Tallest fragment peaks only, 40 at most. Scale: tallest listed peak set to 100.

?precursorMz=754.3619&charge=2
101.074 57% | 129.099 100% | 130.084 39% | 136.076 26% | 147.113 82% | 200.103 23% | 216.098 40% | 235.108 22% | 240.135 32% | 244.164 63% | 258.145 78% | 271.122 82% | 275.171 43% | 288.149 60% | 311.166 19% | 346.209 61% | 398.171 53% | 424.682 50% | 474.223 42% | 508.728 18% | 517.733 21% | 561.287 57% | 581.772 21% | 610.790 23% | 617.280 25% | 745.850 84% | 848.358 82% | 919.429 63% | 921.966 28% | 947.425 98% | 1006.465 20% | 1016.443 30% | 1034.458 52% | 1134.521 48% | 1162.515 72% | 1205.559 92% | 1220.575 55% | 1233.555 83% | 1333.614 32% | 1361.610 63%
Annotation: y1 +K = 147.113 | y2 +Q = 275.171 | y3 +A = 346.209 | y12 = 1220.575 | y12^2+ = 610.790 | b2 +MR = 288.149 | b8 = 848.358 | b8^2+ = 424.682 | b9 +V = 947.425 | b10 +S = 1034.458 | b10^2+ = 517.733 | b11 +Q = 1162.515 | b12 +A = 1233.555 | b12^2+ = 617.280 | b13 +Q = 1361.610 | y1-NH3 = 130.084 | y2-NH3 = 258.145 | b2-NH3 = 271.122 | b10-H2O = 1016.443 | b10-H2O^2+ = 508.728 | a9 = 919.429 | a10 = 1006.465 | a11 = 1134.521 | a12 = 1205.559 | a13 = 1333.614 | precursor-NH3^2+ = 745.850 | internal-QA = 200.103 | internal-SQ = 216.098
Potential peptides:
1) MRPGVSC(+45.99)AVSQAQK | 99%
Modified residues: methylthio (MMTS) blocking on C7
Elemental formula: C60H106N20O19S3
Monoisotopic mass: 1506.7105 Da
Mass error: -0.8 ppm
Bond coverage: 7 of 13
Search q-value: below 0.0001
Neutral mass: 1506.709 Da
Order not shown by the fragments: M1-R2, P3-A8

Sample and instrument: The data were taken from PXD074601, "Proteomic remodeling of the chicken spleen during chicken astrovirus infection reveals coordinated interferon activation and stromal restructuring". Origin (species): Gallus gallus. Conditions of this sample: strain: specific-pathogen-free White Leghorn; material: spleen; time: 4 days post-infection. The proteins had been digested by trypsin. Run on Q Exactive.